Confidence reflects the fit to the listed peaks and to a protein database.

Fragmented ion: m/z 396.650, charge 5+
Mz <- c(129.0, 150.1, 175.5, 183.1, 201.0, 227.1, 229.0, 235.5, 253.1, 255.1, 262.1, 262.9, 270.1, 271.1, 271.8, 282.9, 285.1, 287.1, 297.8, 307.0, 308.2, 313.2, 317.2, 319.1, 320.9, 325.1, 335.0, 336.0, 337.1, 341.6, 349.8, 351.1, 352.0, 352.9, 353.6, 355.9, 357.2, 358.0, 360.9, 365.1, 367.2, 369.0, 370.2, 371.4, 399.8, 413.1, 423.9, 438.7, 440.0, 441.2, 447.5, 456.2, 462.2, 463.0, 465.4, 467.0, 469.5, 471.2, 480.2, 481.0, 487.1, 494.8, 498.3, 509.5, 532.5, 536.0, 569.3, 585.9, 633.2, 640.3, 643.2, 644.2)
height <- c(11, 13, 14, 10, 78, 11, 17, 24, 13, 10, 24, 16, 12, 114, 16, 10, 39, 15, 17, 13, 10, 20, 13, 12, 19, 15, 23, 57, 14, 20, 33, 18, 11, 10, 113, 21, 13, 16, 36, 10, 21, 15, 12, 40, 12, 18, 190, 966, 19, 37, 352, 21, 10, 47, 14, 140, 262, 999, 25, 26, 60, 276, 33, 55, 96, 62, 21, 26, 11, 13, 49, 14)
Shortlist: {"DLRLAAAVVKGRKVAANVK": "fairly high"}
Mods: none | Theoretical neutral mass: 1978.2164 Da | Bonds covered: 6 of 18 | Protein match: 3-isopropylmalate dehydratase (leu2, O14289) | Residues: 366-384 | Precursor neutral mass: 1978.214 Da
Peak identities: 367.2 (b3-H2O), 423.9 (y12+++), 447.5 (y13+++), 471.2 (y14+++), 480.2 (b4-H2O), 494.8 (y15+++), 498.3 (b4), 532.5 (y16+++), 536.0 (y10++), 569.3 (b5)

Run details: Species sampled: Schizosaccharomyces pombe OY26. The study compares proteases alternative to trypsin (elastase, AspN, GluC, chymotrypsin, proteinase K), alone or in sequential digestion with trypsin, for protein identification and sequence coverage in fission yeast whole cell lysates. The runs deposited here are replicate digests of one lysate with AspN or GluC. Sample details: strain: oy26; material: whole cell lysate; extract: in-gel digest with AspN. Proteolytic enzyme: Asp-N. Fragmentation was carried out by CID, with LTQ Orbitrap Elite as the instrument. Low-resolution MS/MS; allow 0.5 m/z on fragment masses.